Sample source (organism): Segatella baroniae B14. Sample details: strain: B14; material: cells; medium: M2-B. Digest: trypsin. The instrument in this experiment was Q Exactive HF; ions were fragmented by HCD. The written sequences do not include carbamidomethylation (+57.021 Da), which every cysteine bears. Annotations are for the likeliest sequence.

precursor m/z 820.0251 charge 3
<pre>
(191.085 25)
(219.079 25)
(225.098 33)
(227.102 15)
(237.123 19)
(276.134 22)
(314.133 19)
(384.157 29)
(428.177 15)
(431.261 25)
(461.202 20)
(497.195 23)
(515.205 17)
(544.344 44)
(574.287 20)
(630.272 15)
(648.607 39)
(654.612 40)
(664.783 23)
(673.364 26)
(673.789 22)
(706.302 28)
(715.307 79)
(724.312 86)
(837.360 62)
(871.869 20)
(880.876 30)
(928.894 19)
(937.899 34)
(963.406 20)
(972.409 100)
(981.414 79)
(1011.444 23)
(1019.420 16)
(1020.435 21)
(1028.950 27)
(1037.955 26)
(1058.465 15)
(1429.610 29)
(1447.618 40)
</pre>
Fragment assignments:
m/z 237.12: y2+ +AF
m/z 384.16: y3+ +M[Oxidation]
m/z 1011.44: y9+
m/z 225.10: b2+ +HS
m/z 1058.47: b9+
m/z 630.27: b11++ +NS
m/z 673.79: b12++ +S
m/z 1447.62: b13+ +T
m/z 724.31: b13++
m/z 837.36: b15++ +PE
m/z 880.88: b16++ +S
m/z 937.90: b17++ +N
m/z 981.41: b18++ +S
m/z 1037.96: b19++ +L
m/z 664.78: b12-H2O++
m/z 1429.61: b13-H2O+
m/z 715.31: b13-H2O++
m/z 871.87: b16-H2O++
m/z 928.89: b17-H2O++
m/z 972.41: b18-H2O++
m/z 1028.95: b19-H2O++
m/z 191.09: internal M[Oxidation]A-CO
m/z 219.08: internal M[Oxidation]A
m/z 227.10: internal PE
m/z 314.13: internal PES
m/z 428.18: internal PESN
Hits:
1. HSLYGNRDDNSSTPESNSLM[Oxidation]AF (confident, 99%)
Modified residues: oxidation on M20
Theoretical neutral mass: 2457.0503 Da
Share of listed intensity explained: 72%
Cleavages seen: 11 of 21
Protein match: Putative lipoprotein (PBR_0668, D8DZR1)